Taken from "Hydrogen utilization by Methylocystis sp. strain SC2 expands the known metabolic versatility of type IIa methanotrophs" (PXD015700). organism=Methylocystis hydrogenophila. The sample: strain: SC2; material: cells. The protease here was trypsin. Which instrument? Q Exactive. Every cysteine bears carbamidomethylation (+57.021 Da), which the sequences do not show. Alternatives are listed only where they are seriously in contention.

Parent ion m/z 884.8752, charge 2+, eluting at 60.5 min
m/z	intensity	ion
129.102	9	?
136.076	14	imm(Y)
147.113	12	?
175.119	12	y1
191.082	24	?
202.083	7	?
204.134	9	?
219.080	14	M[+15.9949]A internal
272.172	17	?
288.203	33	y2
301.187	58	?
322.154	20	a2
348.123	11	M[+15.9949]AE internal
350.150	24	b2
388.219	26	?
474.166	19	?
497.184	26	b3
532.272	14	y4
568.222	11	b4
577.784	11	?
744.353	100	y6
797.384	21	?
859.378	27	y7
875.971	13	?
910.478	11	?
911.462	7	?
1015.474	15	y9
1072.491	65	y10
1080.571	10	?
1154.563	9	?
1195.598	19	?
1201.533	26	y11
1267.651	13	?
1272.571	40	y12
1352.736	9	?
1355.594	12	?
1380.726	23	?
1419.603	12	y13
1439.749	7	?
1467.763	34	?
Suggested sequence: YWM[+15.9949]AEGGVDPDEDLR [0.99]
Modified residues: oxidation on M3; Elemental formula: C76H109N19O28S; Theoretical neutral mass: 1767.7410 Da; Mass error: -2.9 ppm; Intensity explained: 55%; Cleavages seen: 10 of 14; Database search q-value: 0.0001; Stretches of unproven order: Y1-W2, G7-V8, P10-D11, E12-D13